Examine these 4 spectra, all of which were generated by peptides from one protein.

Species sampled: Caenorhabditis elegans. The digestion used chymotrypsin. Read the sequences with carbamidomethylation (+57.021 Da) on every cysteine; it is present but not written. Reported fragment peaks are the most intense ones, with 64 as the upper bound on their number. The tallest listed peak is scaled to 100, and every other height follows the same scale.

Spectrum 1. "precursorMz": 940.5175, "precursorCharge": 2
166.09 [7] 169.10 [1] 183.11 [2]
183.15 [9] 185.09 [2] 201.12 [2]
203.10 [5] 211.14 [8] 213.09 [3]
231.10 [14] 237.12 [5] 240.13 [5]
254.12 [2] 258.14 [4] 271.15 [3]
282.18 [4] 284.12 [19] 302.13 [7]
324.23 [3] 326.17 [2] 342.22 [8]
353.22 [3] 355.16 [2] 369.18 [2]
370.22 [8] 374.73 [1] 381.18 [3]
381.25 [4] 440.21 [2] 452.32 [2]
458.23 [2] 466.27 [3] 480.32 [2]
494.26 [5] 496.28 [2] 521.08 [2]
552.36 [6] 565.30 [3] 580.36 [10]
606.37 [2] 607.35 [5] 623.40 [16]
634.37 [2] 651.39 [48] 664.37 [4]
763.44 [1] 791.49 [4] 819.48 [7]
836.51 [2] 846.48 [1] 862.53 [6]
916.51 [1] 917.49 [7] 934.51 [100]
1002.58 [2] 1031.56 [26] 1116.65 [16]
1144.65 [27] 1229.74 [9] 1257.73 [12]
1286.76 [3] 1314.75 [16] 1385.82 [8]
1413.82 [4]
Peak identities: {"934.51": "b9", "651.39": "b6", "1144.65": "b11", "1031.56": "b10", "284.12": "internal-PAD", "623.40": "a6", "1116.65": "a11", "1314.75": "b13", "231.10": "internal-TE", "1257.73": "b12", "580.36": "b5", "183.15": "internal-PL-28", "1229.74": "a12", "370.22": "b3", "1385.82": "a14", "211.14": "internal-PL", "342.22": "a3", "917.49": "b9-17", "302.13": "internal-TEA", "166.09": "y1", "819.48": "b8", "552.36": "a5", "237.12": "y2", "240.13": "internal-APA", "203.10": "internal-TE-28", "607.35": "internal-PADPIL", "494.26": "internal-PADPI", "381.25": "internal-VPLA", "1413.82": "b14", "791.49": "a8", "282.18": "internal-PLA", "258.14": "internal-GVT", "381.18": "internal-PADP", "353.22": "internal-LAPA", "324.23": "internal-PIL", "1286.76": "a13", "565.30": "internal-PLAPAD", "271.15": "b2", "213.09": "internal-DP", "326.17": "internal-DPI", "480.32": "internal-PILGV", "355.16": "internal-APAD", "183.11": "internal-VT-18", "185.09": "internal-DP-28", "201.12": "internal-VT", "254.12": "b2-17", "634.37": "b6-17", "169.10": "internal-AP", "916.51": "b9-18"}
Best candidate: RNVPLAPADPILGVTEAF, confident, 99%

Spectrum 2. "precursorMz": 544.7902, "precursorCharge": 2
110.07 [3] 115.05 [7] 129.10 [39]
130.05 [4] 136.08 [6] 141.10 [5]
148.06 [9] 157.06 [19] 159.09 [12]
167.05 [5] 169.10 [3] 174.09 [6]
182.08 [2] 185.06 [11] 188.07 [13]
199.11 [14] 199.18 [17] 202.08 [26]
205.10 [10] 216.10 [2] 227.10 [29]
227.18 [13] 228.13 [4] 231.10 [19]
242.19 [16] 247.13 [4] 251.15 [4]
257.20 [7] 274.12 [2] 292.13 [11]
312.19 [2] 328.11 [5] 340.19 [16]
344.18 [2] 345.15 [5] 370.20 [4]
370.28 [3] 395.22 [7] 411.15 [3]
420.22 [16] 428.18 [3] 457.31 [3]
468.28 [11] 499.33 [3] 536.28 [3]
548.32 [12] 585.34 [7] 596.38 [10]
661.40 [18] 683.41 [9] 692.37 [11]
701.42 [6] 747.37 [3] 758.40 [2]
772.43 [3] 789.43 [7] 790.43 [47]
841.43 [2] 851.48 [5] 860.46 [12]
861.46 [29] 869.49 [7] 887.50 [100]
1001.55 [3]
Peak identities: {"887.50": "y7", "227.10": "internal-PE", "202.08": "b2", "661.40": "y5", "340.19": "internal-PEL", "420.22": "y3", "242.19": "internal-LK", "199.11": "internal-PE-28", "548.32": "y4", "159.09": "imm(W)", "468.28": "internal-PELK", "185.06": "b2-17", "292.13": "y2", "596.38": "internal-PELKK", "205.10": "y1", "683.41": "internal-PELKKS", "257.20": "internal-KK", "869.49": "y7-18", "174.09": "a2", "772.43": "y6-18", "1001.55": "y8", "370.28": "internal-LKK", "457.31": "internal-LKKS", "428.18": "b4", "499.33": "internal-ELKK", "536.28": "precursor-17^2+", "411.15": "b4-17", "274.12": "y2-18"}
Best candidate: SNPELKKSW, confident, 99%

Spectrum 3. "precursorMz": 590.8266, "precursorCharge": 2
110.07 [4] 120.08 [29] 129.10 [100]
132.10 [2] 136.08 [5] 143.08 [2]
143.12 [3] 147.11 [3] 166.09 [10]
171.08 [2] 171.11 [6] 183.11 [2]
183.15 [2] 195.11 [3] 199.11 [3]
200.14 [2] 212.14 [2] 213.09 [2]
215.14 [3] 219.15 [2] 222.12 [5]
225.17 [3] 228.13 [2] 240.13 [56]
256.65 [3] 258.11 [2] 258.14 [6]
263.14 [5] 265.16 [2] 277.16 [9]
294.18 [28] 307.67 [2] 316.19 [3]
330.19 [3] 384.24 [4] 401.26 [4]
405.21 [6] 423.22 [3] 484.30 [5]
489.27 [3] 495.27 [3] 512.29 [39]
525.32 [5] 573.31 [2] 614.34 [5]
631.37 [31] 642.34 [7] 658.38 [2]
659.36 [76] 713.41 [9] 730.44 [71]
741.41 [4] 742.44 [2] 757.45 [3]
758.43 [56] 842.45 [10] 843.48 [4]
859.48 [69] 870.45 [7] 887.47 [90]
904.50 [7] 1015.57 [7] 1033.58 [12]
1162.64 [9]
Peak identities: {"887.47": "b8", "659.36": "b6", "730.44": "a7", "859.48": "a8", "758.43": "b7", "240.13": "internal-EK-18", "512.29": "b5", "631.37": "a6", "120.08": "imm(F)", "294.18": "y2", "166.09": "y1", "277.16": "y2-17", "642.34": "b6-17", "1015.57": "b9", "870.45": "b8-17", "405.21": "y3-18", "258.14": "internal-EK", "171.11": "internal-IG", "484.30": "a5", "741.41": "b7-17", "384.24": "b4", "423.22": "y3", "495.27": "b5-17", "330.19": "b6^2+", "143.12": "internal-IG-28", "256.65": "b5^2+", "228.13": "internal-IGG"}
Best candidate: RIGGQFVEKF, confident, 99%

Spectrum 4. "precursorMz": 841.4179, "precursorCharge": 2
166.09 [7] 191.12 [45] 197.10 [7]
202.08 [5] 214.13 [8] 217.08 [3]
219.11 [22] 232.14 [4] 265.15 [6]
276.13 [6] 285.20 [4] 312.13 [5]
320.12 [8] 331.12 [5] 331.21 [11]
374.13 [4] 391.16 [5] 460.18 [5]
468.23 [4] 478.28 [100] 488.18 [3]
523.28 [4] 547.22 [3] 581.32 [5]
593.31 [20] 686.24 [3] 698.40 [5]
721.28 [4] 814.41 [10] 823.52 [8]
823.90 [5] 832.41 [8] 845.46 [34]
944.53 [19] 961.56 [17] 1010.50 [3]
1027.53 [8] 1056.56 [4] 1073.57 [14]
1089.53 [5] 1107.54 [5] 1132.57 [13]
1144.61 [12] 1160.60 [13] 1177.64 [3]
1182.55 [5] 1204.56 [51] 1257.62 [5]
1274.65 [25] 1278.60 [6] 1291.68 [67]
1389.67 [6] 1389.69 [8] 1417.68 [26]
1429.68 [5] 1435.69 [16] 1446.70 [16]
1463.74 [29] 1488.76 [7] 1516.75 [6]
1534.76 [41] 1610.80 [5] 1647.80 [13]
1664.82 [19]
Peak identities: {"478.28": "y4", "1291.68": "y11", "1204.56": "b11", "191.12": "a2", "845.46": "y7-17", "1417.68": "b13", "1274.65": "y11-17", "219.11": "b2", "593.31": "y5", "944.53": "y8-17", "961.56": "y8", "1446.70": "y13-17", "1073.57": "y9-17", "1160.60": "y10-17", "832.41": "precursor-18^2+", "1389.69": "a13", "320.12": "internal-FGD", "214.13": "internal-GR", "1488.76": "a14", "166.09": "y1", "276.13": "b3", "265.15": "y2", "1389.67": "y12-17", "1516.75": "b14", "202.08": "internal-NS", "1089.53": "b10", "331.12": "internal-NSE", "391.16": "b4", "1610.80": "y14", "374.13": "internal-GDNS", "721.28": "b7", "488.18": "b5-17", "217.08": "internal-SE", "1177.64": "y10"}
Best candidate: AFGDNSEVIRDGRVF, confident, 99%

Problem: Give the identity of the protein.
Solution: Aspartate aminotransferase (got-2.1, O01804).

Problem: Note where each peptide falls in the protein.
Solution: RNVPLAPADPILGVTEAF (24-41), AFGDNSEVIRDGRVF (103-117), RIGGQFVEKF (129-138), SNPELKKSW (321-329).

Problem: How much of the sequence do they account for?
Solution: covered=52; length=419 residues; coverage=12%